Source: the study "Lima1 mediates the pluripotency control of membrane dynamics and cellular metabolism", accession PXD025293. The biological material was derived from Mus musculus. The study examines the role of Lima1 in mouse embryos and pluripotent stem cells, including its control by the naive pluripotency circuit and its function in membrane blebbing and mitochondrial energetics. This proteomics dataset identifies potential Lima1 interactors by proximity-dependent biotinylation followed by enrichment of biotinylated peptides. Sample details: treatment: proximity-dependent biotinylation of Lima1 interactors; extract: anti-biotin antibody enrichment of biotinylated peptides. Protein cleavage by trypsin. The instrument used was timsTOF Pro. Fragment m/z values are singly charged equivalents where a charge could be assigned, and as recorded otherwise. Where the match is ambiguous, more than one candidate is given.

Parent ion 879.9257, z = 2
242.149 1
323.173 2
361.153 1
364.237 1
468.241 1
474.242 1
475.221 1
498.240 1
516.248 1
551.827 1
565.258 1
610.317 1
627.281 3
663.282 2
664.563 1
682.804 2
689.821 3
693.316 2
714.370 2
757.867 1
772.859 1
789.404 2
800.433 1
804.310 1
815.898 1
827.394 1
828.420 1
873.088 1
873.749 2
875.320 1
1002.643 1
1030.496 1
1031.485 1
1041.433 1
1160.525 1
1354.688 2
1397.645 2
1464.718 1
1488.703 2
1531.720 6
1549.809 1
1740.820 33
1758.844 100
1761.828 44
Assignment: QVLQMESHIQSTSDR
Match confidence: probable, 85%
Other contenders: none found
Modified residues: none
Formula: C71H119N23O27S
Calculated monoisotopic mass: 1757.8366 Da
Error: +0.1 ppm
Intensity explained: 47%
Backbone bonds with an ion: 5 of 14
Protein match: Importin subunit beta-1 (Kpnb1, P70168)
Protein positions: 560-574
Protein's organism: Mus musculus
Peak assignments:
242.149 1 n/a
323.173 2 n/a
361.153 1 n/a
364.237 1 n/a
468.241 1 n/a
474.242 1 n/a
475.221 1 n/a
498.240 1 n/a
516.248 1 n/a
551.827 1 n/a
565.258 1 y5
610.317 1 n/a
627.281 3 n/a
663.282 2 n/a
664.563 1 n/a
682.804 2 n/a
689.821 3 n/a
693.316 2 y6
714.370 2 n/a
757.867 1 n/a
772.859 1 n/a
789.404 2 n/a
800.433 1 n/a
804.310 1 n/a
815.898 1 y14^2
827.394 1 n/a
828.420 1 n/a
873.088 1 n/a
873.749 2 n/a
875.320 1 n/a
1002.643 1 n/a
1030.496 1 y9
1031.485 1 n/a
1041.433 1 n/a
1160.525 1 n/a
1354.688 2 n/a
1397.645 2 n/a
1464.718 1 n/a
1488.703 2 n/a
1531.720 6 y13
1549.809 1 n/a
1740.820 33 n/a
1758.844 100 precursor
1761.828 44 n/a